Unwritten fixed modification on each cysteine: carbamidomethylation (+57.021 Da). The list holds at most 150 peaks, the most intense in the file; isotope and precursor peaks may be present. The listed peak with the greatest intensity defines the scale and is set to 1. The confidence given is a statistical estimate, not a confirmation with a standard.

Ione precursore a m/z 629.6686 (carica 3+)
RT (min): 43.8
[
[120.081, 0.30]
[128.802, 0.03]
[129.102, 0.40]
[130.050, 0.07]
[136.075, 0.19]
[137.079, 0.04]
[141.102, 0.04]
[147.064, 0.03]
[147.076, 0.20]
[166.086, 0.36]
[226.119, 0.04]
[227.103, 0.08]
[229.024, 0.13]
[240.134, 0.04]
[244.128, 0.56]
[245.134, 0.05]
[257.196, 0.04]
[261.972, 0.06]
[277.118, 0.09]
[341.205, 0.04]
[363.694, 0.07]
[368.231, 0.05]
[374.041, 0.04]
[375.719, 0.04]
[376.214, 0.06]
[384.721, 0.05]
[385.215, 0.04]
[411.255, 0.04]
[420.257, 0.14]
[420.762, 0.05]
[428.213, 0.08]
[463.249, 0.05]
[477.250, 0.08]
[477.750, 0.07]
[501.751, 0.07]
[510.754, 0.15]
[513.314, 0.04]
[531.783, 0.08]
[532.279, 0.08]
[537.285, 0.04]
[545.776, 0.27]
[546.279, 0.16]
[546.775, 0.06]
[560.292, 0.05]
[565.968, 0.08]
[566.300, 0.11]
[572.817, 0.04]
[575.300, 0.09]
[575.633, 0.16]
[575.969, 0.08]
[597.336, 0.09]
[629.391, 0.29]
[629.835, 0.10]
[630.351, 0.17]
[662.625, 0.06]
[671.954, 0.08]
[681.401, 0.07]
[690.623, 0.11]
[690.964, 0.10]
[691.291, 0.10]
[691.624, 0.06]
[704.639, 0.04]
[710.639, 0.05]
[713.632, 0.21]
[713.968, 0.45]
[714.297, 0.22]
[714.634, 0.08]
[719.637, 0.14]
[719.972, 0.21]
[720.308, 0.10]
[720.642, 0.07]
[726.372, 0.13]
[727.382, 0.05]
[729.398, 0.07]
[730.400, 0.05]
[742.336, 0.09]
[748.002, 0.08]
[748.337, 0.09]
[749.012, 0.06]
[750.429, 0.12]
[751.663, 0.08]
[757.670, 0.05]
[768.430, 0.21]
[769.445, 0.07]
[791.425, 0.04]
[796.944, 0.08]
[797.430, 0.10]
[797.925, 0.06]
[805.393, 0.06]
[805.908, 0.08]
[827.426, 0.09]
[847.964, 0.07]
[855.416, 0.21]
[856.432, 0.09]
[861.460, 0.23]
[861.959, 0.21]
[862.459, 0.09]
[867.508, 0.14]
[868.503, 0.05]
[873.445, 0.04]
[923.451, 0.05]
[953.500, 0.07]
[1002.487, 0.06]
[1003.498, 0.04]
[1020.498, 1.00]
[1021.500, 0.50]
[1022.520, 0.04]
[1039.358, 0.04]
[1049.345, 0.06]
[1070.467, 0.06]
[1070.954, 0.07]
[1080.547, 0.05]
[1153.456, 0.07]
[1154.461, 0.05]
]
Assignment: KKQAGPASVPLRTEEEF
P(correct): 99%
Molecular formula: C83H135N23O27; Theoretical neutral mass: 1885.9898 Da; Cleavages seen: 8 of 16; Protein: Protein disulfide-isomerase A3 (PDIA3, P30101); Species: Homo sapiens
Peak labels: [(120.08, "F immonium"), (129.10, "b2²⁺"), (166.09, "y1"), (226.12, "AGP internal"), (257.20, "b2"), (277.12, "y2-H2O"), (341.21, "b7²⁺"), (368.23, "b3-NH3"), (375.72, "b8-H2O²⁺"), (376.21, "b8-NH3²⁺"), (384.72, "b8²⁺"), (501.75, "y8-H2O²⁺"), (510.75, "y8²⁺"), (513.31, "b5"), (560.29, "y9²⁺"), (597.34, "PLRTE internal"), (681.40, "b7"), (750.43, "b8-H2O"), (768.43, "b8"), (796.94, "b15²⁺"), (861.46, "b16²⁺"), (861.96, "b16²⁺ 13C"), (862.46, "b16²⁺ 13C2"), (867.51, "b9"), (923.45, "y7"), (1002.49, "y8-H2O"), (1003.50, "y8-H2O 13C"), (1020.50, "y8"), (1021.50, "y8 13C")]

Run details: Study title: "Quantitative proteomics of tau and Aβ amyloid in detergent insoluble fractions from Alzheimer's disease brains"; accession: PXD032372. The specimen is from Homo sapiens. Sample details: material: frontal cortex; clinical group: Alzheimer's disease. Proteolysis was carried out with Lys-N. Measured on Orbitrap Eclipse (HCD).